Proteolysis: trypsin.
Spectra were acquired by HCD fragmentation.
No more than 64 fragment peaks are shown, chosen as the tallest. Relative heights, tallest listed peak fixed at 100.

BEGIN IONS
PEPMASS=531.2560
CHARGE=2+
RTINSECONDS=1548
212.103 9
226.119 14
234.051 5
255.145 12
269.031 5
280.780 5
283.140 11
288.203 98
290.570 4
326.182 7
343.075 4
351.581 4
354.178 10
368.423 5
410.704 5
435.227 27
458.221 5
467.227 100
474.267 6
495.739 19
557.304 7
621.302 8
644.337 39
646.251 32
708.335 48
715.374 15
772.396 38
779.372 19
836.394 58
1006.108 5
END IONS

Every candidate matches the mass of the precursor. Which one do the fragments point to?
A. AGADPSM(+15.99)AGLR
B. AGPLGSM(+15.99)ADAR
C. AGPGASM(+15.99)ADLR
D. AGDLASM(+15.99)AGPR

Answer: C

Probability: 99%
Assigned peaks: 467.227: y9²⁺; 288.203: y2; 836.394: y8; 708.335: y6; 644.337: y6-CH4SO; 772.396: y8-CH4SO; 435.227: y9-CH4SO²⁺; 779.372: y7; 495.739: y10²⁺; 715.374: y7-CH4SO; 226.119: b3; 255.145: a4; 283.140: b4; 354.178: b5; 212.103: internal GPG; 621.302: y5; 557.304: y5-CH4SO; 326.182: a5; 474.267: y4; 458.221: y9-H2O²⁺